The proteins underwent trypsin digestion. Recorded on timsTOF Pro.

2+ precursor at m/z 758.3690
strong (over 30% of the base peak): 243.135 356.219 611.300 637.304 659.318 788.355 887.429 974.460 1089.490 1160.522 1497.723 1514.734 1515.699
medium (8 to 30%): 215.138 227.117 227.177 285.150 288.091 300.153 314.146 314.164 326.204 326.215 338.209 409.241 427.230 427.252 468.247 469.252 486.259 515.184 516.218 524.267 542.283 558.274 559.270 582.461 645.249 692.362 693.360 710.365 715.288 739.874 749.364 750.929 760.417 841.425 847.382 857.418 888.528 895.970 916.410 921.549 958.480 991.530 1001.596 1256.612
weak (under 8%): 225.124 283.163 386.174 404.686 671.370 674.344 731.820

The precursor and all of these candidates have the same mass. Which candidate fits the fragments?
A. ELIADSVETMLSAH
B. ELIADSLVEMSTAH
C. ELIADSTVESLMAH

A: ELIADSVETMLSAH. Tally of matched b and y ions: 17 for A, 10 for B and 12 for C.

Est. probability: 99%
Peak annotations: a2 (215.138); b2-H2O (225.124); y2 (227.117); LI internal (227.177); b2 (243.135); IAD internal (300.153); y3 (314.146); b3-H2O (338.209); b3 (356.219); b4-H2O (409.241); y4 (427.230); b4 (427.252); b5-H2O (524.267); b5 (542.283); y5 (558.274); b6-H2O (611.300); y12++ (637.304); y6 (659.318); b7-H2O (710.365); parent-H2O++ (749.364); y7 (788.355); b8 (857.418); y8 (887.429); b9 (958.480); y9 (974.460); y10 (1089.490); y11 (1160.522)